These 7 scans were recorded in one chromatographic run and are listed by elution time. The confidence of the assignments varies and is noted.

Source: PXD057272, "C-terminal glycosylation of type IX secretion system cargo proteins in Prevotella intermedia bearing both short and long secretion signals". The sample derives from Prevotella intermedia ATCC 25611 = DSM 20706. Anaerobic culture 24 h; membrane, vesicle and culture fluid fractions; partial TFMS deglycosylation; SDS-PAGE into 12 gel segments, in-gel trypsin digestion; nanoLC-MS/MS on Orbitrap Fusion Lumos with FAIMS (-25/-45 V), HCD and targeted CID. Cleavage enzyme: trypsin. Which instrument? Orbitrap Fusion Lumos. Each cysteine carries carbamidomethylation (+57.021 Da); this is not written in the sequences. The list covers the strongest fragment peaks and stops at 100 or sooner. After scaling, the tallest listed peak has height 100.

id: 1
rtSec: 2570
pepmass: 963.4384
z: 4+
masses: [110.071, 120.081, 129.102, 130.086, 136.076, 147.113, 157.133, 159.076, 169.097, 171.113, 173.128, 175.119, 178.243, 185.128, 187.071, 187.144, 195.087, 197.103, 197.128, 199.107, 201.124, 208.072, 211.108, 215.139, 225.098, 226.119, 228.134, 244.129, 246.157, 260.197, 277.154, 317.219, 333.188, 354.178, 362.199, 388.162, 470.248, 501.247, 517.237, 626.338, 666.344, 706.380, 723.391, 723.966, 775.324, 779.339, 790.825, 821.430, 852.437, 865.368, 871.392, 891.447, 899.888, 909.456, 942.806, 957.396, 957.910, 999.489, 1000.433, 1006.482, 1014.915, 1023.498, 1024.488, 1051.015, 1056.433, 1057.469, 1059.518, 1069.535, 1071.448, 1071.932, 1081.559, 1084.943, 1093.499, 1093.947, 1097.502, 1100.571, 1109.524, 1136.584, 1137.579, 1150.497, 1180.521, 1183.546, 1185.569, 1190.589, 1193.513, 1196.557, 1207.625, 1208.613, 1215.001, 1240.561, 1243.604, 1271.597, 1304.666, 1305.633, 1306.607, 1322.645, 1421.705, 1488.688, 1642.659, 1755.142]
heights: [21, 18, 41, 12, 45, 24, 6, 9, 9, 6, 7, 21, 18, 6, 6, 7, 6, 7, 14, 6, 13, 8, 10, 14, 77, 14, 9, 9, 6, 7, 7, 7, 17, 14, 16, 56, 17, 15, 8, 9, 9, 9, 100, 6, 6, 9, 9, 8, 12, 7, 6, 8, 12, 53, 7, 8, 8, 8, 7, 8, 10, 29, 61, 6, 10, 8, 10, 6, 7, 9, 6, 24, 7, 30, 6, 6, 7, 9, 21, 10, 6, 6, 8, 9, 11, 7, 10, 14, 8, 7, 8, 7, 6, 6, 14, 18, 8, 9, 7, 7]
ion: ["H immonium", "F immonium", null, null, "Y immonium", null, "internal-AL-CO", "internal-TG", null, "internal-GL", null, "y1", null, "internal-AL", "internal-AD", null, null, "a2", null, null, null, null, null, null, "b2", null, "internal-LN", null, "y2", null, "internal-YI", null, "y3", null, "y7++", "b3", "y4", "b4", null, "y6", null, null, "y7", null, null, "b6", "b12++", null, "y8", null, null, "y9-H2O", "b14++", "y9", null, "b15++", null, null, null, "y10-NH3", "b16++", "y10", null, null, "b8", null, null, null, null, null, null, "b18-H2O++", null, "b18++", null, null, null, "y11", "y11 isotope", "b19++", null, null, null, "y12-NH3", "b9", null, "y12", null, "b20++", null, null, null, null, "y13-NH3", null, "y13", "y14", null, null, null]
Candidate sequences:
1. SHYIYDNYHLNCFADDTGLEVDALNGEPGVHSAR at M+1, probability 0.99
Formula: C167H241N47O57S; Monoisotopic mass: 3848.7125 Da; Backbone bonds with an ion: 25 of 33; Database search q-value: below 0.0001; Neutral mass: 3849.724 Da (M+1 peak)

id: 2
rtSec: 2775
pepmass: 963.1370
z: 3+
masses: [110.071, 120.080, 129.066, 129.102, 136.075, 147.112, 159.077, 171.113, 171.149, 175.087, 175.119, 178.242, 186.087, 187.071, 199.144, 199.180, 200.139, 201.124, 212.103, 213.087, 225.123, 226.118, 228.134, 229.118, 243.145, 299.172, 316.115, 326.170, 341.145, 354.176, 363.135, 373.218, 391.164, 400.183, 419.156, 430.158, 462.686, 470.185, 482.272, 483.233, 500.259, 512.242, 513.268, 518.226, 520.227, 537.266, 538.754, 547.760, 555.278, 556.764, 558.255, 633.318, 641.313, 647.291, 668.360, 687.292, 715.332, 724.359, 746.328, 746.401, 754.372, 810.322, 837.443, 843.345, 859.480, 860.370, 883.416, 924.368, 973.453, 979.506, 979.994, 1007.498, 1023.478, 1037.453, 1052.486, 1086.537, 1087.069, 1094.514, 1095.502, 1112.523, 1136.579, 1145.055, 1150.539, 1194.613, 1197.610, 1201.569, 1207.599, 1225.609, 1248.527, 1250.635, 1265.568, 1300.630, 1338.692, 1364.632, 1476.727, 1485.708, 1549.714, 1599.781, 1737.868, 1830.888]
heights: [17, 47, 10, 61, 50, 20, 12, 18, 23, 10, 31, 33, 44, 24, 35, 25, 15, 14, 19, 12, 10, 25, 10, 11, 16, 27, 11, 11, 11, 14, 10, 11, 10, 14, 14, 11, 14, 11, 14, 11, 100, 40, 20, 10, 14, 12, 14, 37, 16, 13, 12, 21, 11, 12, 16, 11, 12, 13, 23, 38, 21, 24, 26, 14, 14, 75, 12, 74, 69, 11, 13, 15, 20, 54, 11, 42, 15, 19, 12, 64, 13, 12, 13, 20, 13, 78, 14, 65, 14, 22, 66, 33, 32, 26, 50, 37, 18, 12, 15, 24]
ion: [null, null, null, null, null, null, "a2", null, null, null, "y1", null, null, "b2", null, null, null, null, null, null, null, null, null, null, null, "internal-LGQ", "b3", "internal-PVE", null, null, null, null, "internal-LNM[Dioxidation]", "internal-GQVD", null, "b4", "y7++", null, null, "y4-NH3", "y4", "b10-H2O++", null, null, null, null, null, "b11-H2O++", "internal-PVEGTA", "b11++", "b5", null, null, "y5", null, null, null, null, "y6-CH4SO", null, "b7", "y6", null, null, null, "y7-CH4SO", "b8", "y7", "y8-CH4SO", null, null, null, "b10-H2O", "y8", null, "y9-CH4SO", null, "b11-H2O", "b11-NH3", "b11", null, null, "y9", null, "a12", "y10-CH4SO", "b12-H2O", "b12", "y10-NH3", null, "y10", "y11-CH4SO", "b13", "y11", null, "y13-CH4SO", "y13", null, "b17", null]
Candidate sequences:
1. DAENKPVEGTAILGQVDILNM[Dioxidation]M[Oxidation]PNNR, probability 0.90
Formula: C119H199N35O44S2; Monoisotopic mass: 2886.3852 Da; Backbone bonds with an ion: 18 of 25; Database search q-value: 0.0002; Neutral mass: 2886.389 Da

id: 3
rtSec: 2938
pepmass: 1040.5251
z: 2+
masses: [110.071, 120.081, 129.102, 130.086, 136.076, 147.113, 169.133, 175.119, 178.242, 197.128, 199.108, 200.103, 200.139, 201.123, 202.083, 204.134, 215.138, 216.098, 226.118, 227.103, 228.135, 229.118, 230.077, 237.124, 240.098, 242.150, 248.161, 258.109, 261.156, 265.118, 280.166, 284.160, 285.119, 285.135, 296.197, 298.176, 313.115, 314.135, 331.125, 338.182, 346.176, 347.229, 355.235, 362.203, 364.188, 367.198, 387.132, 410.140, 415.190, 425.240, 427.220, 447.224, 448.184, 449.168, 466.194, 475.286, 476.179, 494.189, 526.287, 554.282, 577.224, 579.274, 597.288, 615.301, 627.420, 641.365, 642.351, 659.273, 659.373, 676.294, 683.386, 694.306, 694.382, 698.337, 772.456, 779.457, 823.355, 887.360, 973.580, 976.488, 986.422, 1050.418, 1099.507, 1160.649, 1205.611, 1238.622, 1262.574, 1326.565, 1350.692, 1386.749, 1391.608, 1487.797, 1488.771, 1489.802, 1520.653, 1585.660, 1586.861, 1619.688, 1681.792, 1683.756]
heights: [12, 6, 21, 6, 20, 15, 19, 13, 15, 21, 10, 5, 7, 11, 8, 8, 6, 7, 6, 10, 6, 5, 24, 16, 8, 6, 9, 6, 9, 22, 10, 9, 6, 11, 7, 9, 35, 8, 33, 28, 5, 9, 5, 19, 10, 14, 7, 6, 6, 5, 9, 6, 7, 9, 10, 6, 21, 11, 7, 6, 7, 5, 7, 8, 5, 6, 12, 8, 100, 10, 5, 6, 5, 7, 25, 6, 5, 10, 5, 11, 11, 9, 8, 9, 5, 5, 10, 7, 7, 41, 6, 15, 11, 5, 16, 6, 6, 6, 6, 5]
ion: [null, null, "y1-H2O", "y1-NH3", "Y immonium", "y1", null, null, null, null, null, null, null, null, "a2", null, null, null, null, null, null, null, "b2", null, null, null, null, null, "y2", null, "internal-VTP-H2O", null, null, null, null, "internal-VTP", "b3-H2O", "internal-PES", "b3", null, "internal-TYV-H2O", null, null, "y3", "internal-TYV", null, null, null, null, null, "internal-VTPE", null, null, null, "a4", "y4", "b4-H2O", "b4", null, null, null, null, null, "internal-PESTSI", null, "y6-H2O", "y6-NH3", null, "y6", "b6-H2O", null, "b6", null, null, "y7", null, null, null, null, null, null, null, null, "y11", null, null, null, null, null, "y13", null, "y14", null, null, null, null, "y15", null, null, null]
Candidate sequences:
1. N[Deamidated]NTYVTPESTSILPSITNK, probability 0.65
2. NN[Deamidated]TYVTPESTSILPSITNK, probability 0.35
Same sequence; the site is what is uncertain.
Neutral mass: 2079.036 Da

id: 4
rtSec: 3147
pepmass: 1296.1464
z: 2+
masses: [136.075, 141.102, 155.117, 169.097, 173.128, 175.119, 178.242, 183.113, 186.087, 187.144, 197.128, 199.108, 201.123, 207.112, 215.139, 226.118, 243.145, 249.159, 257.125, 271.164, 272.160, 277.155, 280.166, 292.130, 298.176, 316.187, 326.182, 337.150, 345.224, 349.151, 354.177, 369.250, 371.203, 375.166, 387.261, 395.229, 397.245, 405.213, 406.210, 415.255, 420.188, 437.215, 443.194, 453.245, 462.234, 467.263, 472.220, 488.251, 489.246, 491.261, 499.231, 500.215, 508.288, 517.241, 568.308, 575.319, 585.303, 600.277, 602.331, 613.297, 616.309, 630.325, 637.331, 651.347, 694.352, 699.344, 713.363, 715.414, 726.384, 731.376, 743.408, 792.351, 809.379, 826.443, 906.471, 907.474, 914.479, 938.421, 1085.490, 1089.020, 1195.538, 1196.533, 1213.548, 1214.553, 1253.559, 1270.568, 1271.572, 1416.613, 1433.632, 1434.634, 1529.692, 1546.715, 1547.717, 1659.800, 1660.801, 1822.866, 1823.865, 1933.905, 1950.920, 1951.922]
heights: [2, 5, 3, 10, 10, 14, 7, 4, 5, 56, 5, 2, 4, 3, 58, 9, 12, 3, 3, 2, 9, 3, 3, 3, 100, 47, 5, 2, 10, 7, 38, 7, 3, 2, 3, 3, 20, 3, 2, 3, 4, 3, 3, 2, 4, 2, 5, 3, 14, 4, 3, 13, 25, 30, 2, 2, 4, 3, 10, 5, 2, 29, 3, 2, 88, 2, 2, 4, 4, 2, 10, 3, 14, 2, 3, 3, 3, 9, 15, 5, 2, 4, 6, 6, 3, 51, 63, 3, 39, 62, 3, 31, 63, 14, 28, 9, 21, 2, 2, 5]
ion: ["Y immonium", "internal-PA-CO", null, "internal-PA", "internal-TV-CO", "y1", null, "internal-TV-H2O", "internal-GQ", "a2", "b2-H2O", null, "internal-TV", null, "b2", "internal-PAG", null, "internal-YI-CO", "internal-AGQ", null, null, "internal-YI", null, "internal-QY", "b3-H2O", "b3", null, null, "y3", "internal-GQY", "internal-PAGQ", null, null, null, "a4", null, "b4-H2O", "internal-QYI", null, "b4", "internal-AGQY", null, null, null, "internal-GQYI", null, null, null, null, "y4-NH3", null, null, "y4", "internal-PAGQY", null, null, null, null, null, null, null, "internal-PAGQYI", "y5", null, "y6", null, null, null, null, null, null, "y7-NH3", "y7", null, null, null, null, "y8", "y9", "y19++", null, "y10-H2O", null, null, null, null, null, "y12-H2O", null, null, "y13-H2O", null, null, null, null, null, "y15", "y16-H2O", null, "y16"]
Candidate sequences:
1. TITVPAGQYILYGEFEDGEYGIR, probability 0.90
Formula: C119H175N27O38; Monoisotopic mass: 2590.2591 Da; Backbone bonds with an ion: 13 of 22; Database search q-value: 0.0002; Neutral mass: 2590.278 Da

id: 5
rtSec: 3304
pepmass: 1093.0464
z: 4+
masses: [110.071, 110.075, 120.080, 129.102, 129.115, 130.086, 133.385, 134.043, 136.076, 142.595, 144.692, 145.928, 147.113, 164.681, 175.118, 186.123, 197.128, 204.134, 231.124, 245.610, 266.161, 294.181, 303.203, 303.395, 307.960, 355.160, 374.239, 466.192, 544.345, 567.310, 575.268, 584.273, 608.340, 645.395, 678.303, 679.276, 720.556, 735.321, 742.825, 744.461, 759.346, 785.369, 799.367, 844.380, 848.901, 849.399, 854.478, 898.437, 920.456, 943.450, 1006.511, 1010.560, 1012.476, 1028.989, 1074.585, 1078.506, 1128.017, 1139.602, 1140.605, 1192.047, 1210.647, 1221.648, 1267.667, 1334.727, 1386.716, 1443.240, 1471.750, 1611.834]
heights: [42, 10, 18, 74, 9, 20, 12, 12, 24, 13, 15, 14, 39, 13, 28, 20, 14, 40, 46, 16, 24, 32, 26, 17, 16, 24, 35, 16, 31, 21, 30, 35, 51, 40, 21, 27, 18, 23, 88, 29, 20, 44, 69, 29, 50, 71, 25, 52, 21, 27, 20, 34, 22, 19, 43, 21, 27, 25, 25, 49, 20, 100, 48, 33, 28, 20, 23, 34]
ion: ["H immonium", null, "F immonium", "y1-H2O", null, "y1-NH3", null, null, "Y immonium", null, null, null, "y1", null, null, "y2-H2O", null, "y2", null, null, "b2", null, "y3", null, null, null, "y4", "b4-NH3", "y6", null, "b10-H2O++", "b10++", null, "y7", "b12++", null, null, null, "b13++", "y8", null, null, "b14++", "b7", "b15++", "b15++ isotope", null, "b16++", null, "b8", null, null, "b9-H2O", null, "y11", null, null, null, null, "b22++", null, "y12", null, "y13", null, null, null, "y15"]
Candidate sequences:
1. KHCGVFDVSHMGEIVVSGNEAEKFVNYIFTNDVTGLAVGK at M+1, probability 0.90
2. KHCGVFDVSHMGEIVVSGN[Deamidated]EAEKFVNYIFTNDVTGLAVGK, probability 0.10
Deamidation and a 13C precursor both add about 1 Da.
Formula: C194H299N51O60S2; Monoisotopic mass: 4367.1355 Da; Backbone bonds with an ion: 21 of 39; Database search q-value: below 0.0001; Protein match: Aminomethyltransferase (gcvT, A0A246ET92); Neutral mass: 4368.156 Da (M+1 peak)

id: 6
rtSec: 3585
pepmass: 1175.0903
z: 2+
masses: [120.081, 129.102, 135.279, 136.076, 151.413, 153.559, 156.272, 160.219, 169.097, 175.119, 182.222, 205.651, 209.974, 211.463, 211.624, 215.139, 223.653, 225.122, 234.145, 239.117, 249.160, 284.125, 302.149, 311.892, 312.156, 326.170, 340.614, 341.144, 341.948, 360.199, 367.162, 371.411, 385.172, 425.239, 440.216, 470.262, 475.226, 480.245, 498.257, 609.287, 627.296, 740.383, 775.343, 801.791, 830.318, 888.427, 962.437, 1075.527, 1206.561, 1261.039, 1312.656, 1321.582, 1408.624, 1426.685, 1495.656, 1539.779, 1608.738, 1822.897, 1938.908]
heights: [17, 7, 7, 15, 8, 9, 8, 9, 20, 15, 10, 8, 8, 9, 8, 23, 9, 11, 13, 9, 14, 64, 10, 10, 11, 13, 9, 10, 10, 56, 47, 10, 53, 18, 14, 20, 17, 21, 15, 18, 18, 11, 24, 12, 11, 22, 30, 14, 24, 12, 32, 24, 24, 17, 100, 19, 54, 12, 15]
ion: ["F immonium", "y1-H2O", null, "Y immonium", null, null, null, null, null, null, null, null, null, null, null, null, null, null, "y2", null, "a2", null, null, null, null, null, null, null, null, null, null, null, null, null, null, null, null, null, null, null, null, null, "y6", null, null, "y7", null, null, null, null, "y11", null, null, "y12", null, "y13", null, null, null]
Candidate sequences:
1. YLTGFEVLNPDLVICH[Oxidation]LDSK, probability 0.35
Neutral mass: 2348.166 Da

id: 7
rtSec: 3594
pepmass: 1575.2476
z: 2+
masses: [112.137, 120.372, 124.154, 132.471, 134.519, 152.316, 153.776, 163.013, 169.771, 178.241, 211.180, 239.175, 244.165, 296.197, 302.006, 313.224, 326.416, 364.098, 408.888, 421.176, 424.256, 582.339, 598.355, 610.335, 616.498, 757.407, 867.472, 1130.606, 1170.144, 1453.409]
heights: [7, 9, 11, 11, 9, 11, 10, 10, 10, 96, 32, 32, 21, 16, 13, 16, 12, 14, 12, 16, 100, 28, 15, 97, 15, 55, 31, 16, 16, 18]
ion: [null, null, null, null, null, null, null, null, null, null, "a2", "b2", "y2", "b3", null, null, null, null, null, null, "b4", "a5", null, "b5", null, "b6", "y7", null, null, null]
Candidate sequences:
1. [Delta:H(2)C(2)]-VLGQWFYEEQGETTYYYVAYNFKPK, probability 0.40
Neutral mass: 3148.481 Da